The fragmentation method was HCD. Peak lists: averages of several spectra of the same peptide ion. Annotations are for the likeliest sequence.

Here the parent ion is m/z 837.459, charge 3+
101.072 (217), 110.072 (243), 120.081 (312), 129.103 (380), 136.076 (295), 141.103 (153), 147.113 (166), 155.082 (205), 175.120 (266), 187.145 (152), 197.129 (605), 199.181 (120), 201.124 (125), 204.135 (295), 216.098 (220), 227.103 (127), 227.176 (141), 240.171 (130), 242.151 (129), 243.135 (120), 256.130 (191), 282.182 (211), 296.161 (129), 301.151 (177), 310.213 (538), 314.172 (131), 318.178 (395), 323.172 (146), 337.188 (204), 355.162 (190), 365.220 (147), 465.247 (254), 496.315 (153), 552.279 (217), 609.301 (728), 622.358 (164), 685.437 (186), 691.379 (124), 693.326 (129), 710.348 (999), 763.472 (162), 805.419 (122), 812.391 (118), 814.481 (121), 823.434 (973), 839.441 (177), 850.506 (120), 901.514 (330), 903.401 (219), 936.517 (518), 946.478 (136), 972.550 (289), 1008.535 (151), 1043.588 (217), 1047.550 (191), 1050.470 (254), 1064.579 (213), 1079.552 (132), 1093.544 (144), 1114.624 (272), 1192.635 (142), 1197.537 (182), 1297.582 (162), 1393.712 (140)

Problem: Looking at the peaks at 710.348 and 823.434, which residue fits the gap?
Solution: The difference is 113.086, which corresponds to leucine or isoleucine (L/I), residue mass 113.084.

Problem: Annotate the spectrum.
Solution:
147.11  y1+
204.14  y2+
318.18  y3+
465.25  y4+
552.28  y5+
609.30  y6+
710.35  y7+
823.43  y8+
936.52  y9+
1064.58  y10+
1192.64  y11+
1393.71  y13+
496.32  b5+
763.47  b8+
850.51  b9+
129.10  y1-H2O+
301.15  y3-NH3+
693.33  y7-NH3+
805.42  y8-H2O+
1047.55  y10-NH3+
197.13  b2-H2O+
310.21  b3-H2O+
187.15  a2+
155.08  internal PG
199.18  internal LL-CO
201.12  internal IS
216.10  internal SQ
227.18  internal LL
242.15  internal QL
256.13  internal SPA
282.18  internal LPA
323.17  internal PAPG
101.07  imm Q
120.08  imm F

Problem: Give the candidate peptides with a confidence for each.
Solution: ITLPAPGISPAVNSQQLLTGSFNGK (prob. 99%)

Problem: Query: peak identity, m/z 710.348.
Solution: The peak at m/z 710.348 is y7+: the last 7 residues (TGSFNGK), charge 1+.

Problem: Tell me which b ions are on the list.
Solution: b5, b8 and b9.

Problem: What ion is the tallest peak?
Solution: You are looking at y7+ at m/z 710.348, which corresponds to the last 7 residues (TGSFNGK), charge 1+.

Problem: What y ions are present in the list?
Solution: y1, y2, y3, y4, y5, y6, y7, y8, y9, y10, y11 and y13.